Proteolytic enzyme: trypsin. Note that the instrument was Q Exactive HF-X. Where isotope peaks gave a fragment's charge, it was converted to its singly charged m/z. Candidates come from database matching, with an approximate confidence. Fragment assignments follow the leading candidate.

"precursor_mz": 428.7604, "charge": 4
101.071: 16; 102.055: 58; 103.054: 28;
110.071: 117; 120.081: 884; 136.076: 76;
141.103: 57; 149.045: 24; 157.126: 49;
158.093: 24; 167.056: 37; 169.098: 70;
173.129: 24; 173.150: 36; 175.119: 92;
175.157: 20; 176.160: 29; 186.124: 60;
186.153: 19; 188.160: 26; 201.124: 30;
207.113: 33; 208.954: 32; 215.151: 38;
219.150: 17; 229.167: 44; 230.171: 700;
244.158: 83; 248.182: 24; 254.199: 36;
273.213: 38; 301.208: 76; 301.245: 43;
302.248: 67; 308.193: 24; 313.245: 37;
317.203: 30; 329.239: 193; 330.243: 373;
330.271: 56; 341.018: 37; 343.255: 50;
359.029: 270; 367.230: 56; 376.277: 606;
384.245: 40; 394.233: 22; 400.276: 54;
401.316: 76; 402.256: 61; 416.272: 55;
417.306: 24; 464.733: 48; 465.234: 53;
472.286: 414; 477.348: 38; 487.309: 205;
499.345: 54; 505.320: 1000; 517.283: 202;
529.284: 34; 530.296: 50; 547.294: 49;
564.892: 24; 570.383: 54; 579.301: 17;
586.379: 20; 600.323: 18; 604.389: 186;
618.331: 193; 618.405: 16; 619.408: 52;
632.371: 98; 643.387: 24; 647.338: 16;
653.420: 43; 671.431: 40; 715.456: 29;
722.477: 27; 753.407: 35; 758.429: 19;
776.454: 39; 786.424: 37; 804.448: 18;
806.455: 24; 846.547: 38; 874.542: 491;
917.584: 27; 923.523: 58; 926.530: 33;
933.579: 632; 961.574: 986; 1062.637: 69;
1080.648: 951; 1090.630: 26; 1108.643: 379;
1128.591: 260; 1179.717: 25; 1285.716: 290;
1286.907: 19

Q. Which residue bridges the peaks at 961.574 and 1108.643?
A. They sit 147.069 apart, and that matches phenylalanine (F) (residue mass 147.068).

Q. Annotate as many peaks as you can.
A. 505.320 is y2, 961.574 is b5, 1080.648 is a6, 120.081 is imm. F, 230.171 is cleaved tag, 933.579 is a5, 376.277 is y1, 874.542 is b4, 472.286 is b5-H2O 2+, 1108.643 is b6, 487.309 is y2-H2O, 517.283 is b3, 604.389 is y3, 244.158 is y2-H2O 2+, 301.208 is b1, 402.256 is b2, 102.055 is imm. E, 367.230 is y4-H2O 2+, 384.245 is b2-H2O, 846.547 is a4, 273.213 is a1, 1090.630 is b6-H2O, 586.379 is y3-H2O

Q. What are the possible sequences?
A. [TMT6plex]-ATDK[TMT6plex]SFVEK[TMT6plex], very high, 99%

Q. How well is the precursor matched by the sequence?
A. Error 0.0 ppm vs. calculated m/z 428.7604.

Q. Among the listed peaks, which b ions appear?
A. b1, b2, b3, b4, b5 and b6.

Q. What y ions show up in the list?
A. y1, y2 and y3.